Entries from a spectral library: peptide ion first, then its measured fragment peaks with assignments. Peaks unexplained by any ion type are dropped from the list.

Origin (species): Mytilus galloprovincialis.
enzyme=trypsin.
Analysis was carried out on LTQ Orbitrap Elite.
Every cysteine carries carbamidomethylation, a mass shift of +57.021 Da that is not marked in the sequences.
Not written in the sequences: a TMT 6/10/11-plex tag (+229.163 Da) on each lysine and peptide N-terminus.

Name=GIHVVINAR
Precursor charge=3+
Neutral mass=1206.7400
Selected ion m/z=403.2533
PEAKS
• 110.071 — 10000 = H immonium,
• 158.092 — 1334 = y_1-NH3,
• 175.119 — 2532 = y_1,
• 186.087 — 498 = internal NA,
• 213.161 — 540 = internal VI,
• 229.130 — 602 = y_2-NH3,
• 230.170 — 1523 = whole tag,
• 269.170 — 572 = b_3^2,
• 287.192 — 2964 = b_1,
• 360.198 — 1076 = y_3,
• 372.281 — 4922 = a_2,
• 400.276 — 7920 = b_2,
• 473.282 — 2312 = y_4,
• 509.341 — 988 = a_3,
• 537.336 — 2235 = b_3,
• 572.352 — 2969 = y_5
Posterior probability: 99%

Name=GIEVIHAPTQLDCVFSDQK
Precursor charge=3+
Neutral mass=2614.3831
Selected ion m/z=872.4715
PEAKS
• 101.070 — 275 = Q immonium,
• 110.071 — 5903 = H immonium,
• 141.102 — 305 = internal AP-CO,
• 169.097 — 428 = internal AP,
• 171.113 — 366 = internal PT-CO,
• 181.097 — 468 = internal PT-H2O,
• 181.108 — 305 = internal HA-CO,
• 199.108 — 438 = internal PT,
• 201.123 — 450 = internal EV-CO,
• 209.103 — 353 = internal HA,
• 229.118 — 394 = internal EV,
• 230.170 — 2654 = whole tag,
• 276.065 — 304 = internal DC,
• 287.192 — 404 = b_1,
• 309.156 — 707 = internal PTQ-H2O,
• 327.166 — 1003 = internal PTQ,
• 357.177 — 273 = internal QLD,
• 372.280 — 460 = a_2,
• 376.275 — 1384 = y_1,
• 400.276 — 728 = b_2,
• 439.769 — 266 = b_6^2,
• 486.324 — 270 = y_2-H2O,
• 487.308 — 289 = y_2-NH3,
• 501.324 — 714 = a_3,
• 504.334 — 2385 = y_2,
• 529.318 — 5674 = b_3,
• 555.277 — 363 = internal PTQLD,
• 600.391 — 1898 = a_4,
• 619.363 — 542 = y_3,
• 628.387 — 9238 = b_4,
• 706.393 — 1917 = y_4,
• 713.475 — 1454 = a_5,
• 741.471 — 10000 = b_5,
• 850.531 — 869 = a_6,
• 853.461 — 2434 = y_5,
• 878.530 — 3020 = b_6,
• 949.564 — 1227 = b_7,
• 952.530 — 640 = y_6,
• 1112.563 — 880 = y_7,
• 1227.598 — 1122 = y_8,
• 1323.636 — 282 = y_9-NH3,
• 1340.667 — 334 = y_9
Posterior probability: 99%

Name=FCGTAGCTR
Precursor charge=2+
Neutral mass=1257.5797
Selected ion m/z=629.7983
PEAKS
• 112.086 — 764 = R-NH3 immonium,
• 120.081 — 1281 = F immonium,
• 133.043 — 3278 = C(cam) immonium,
• 158.092 — 1973 = y_1-NH3,
• 175.119 — 5072 = y_1,
• 230.170 — 10000 = whole tag,
• 259.140 — 2209 = y_2-NH3,
• 276.166 — 1072 = y_2,
• 289.096 — 619 = internal AGC,
• 301.095 — 1280 = internal CGT-H2O,
• 319.106 — 2107 = internal CGT,
• 349.243 — 2288 = a_1,
• 377.238 — 1955 = b_1,
• 390.142 — 611 = internal CGTA,
• 419.170 — 1029 = y_3-NH3,
• 476.190 — 1057 = y_4-NH3,
• 493.218 — 1204 = y_4,
• 509.273 — 1016 = a_2,
• 537.268 — 1576 = b_2,
• 547.229 — 563 = y_5-NH3,
• 564.256 — 1041 = y_5,
• 594.289 — 2230 = b_3,
• 665.303 — 505 = y_6,
• 667.342 — 1906 = a_4,
• 677.326 — 1172 = b_4-H2O,
• 695.337 — 3830 = b_4,
• 705.296 — 447 = y_7-NH3,
• 722.323 — 1775 = y_7,
• 738.381 — 928 = a_5,
• 766.374 — 2417 = b_5,
• 823.395 — 3278 = b_6,
• 865.327 — 667 = y_8-NH3,
• 882.354 — 3391 = y_8,
• 955.428 — 1806 = a_7,
• 983.424 — 554 = b_7,
• 1258.582 — 1647 = prec
Posterior probability: 99%

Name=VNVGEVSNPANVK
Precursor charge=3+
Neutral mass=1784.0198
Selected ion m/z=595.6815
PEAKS
• 102.055 — 876 = E immonium,
• 141.102 — 1633 = internal PA-CO,
• 169.097 — 1334 = internal PA,
• 187.071 — 603 = internal GE,
• 187.107 — 285 = internal VS,
• 202.082 — 350 = internal SN,
• 212.102 — 229 = internal NP,
• 230.170 — 5332 = whole tag,
• 283.140 — 1135 = internal NPA,
• 301.243 — 984 = a_1,
• 329.238 — 1731 = b_1,
• 376.275 — 5415 = y_1,
• 443.281 — 3516 = b_2,
• 475.343 — 2053 = y_2,
• 514.355 — 966 = a_3,
• 542.350 — 2206 = b_3,
• 571.377 — 266 = y_3-H2O,
• 572.363 — 229 = y_3-NH3,
• 589.387 — 5083 = y_3,
• 599.371 — 4177 = b_4,
• 660.424 — 2512 = y_4,
• 700.419 — 3044 = a_5,
• 728.414 — 10000 = b_5,
• 757.478 — 2769 = y_5,
• 799.484 — 698 = a_6,
• 827.483 — 2111 = b_6,
• 886.519 — 258 = a_7,
• 896.503 — 1516 = b_7-H2O,
• 914.512 — 1821 = b_7,
• 1000.556 — 755 = a_8,
• 1011.535 — 249 = b_8-NH3,
• 1028.556 — 1775 = b_8
Posterior probability: 99%

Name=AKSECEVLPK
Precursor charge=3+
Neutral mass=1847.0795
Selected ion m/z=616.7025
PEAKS
• 230.170 — 6483 = whole tag,
• 273.213 — 489 = a_1,
• 301.208 — 630 = b_1,
• 376.276 — 2432 = y_1,
• 473.328 — 10000 = y_2,
• 586.413 — 1741 = y_3,
• 685.483 — 480 = y_4,
• 857.515 — 514 = b_4-NH3,
• 874.541 — 452 = b_4,
• 1006.577 — 641 = a_5,
• 1034.567 — 1132 = b_5,
• 1135.620 — 3346 = a_6,
• 1163.609 — 5825 = b_6,
• 1234.683 — 1527 = a_7,
• 1262.674 — 1902 = b_7,
• 1347.768 — 325 = a_8,
• 1375.755 — 721 = b_8
Posterior probability: 99%

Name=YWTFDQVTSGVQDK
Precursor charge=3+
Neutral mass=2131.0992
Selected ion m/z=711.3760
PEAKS
• 101.070 — 1008 = Q immonium,
• 120.081 — 5581 = F immonium,
• 136.076 — 2061 = Y immonium,
• 159.091 — 623 = W immonium,
• 230.170 — 7705 = whole tag,
• 244.093 — 864 = internal DQ,
• 263.103 — 869 = internal FD,
• 376.275 — 5610 = y_1,
• 393.233 — 2454 = b_1,
• 491.304 — 2032 = y_2,
• 579.312 — 3403 = b_2,
• 602.334 — 1232 = y_3-NH3,
• 619.361 — 5088 = y_3,
• 652.370 — 720 = a_3,
• 662.351 — 1279 = b_3-H2O,
• 680.361 — 5977 = b_3,
• 775.452 — 1626 = y_5,
• 827.428 — 2172 = b_4,
• 862.478 — 1431 = y_6,
• 942.455 — 10000 = b_5,
• 963.535 — 1156 = y_7,
• 1070.508 — 2439 = b_6
Posterior probability: 99%